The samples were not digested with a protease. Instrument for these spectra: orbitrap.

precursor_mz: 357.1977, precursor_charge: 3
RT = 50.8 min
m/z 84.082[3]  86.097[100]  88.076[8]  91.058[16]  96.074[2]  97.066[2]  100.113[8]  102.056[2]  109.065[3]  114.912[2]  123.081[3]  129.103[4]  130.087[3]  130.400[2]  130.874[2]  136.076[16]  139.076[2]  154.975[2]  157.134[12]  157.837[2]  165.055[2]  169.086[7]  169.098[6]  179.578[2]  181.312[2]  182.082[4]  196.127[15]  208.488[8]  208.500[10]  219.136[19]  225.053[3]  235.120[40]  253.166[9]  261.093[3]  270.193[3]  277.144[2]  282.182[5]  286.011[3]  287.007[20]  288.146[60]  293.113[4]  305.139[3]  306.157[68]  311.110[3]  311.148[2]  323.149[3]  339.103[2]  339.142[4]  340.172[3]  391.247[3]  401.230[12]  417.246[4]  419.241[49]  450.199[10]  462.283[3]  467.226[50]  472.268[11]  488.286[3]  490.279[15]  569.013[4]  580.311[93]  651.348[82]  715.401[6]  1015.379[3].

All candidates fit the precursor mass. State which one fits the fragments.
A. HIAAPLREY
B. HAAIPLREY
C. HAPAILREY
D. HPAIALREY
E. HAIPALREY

D: HPAIALREY. Matches (b and y ions) = 4 for A, 4 for B, 5 for C, 8 for D and 6 for E.

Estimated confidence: 0.99
Annotated peaks: y(1) = 182.082; y(3) = 467.226; y(4) = 580.311; y(5) = 651.348; b(2) = 235.120; b(3) = 306.157; b(4) = 419.241; b(5) = 490.279; y(2)-H2O = 293.113; y(3)-NH3 = 450.199; b(3)-H2O = 288.146; b(4)-H2O = 401.230; b(5)-H2O = 472.268; a(4) = 391.247; a(5) = 462.283; internal PA = 169.098; internal LR = 270.193; internal PAI = 282.182; L/I immonium = 86.097; E immonium = 102.056; Y immonium = 136.076